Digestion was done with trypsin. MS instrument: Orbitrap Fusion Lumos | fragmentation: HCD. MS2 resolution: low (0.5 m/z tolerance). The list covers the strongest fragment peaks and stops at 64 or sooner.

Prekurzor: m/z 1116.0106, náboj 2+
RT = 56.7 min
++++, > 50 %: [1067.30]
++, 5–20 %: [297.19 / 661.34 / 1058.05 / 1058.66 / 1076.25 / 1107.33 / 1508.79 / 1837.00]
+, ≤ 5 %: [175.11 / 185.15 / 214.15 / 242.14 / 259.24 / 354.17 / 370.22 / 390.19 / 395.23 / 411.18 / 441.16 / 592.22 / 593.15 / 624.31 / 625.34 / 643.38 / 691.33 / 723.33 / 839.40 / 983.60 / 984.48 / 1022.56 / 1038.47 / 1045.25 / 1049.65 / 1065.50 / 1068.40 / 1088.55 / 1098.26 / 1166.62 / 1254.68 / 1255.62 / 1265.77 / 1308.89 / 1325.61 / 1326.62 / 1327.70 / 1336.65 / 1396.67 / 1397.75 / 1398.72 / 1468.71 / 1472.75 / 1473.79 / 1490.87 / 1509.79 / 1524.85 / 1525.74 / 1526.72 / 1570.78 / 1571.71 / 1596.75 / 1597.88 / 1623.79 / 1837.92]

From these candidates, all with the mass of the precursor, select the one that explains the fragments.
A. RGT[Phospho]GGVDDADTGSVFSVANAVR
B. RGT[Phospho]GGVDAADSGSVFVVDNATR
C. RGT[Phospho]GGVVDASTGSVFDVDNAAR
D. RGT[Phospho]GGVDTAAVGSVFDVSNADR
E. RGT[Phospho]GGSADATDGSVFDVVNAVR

D: RGT[Phospho]GGVDTAAVGSVFDVSNADR. b and y ion matches: 10 for A, 9 for B, 6 for C, 15 for D and 4 for E.

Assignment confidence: 98%
Identified fragments: 175.11: y1 | 661.34: y6 | 1022.56: y9 | 1166.62: y11 | 1508.79: y15 | 1837.00: y19 | 214.15: b2 | 395.23: b3 | 723.33: b7 | 1065.50: b11 | 1570.78: b16 | 297.19: b3-H3PO4 | 354.17: b4-H3PO4 | 411.18: b5-H3PO4 | 625.34: b7-H3PO4 | 1472.75: b16-H3PO4 | 1067.30: prec-H3PO4++ | 1107.33: prec-H2O++ | 1473.79: b16-H3PO4 isotope | 1509.79: y15 isotope | 1837.92: y19 isotope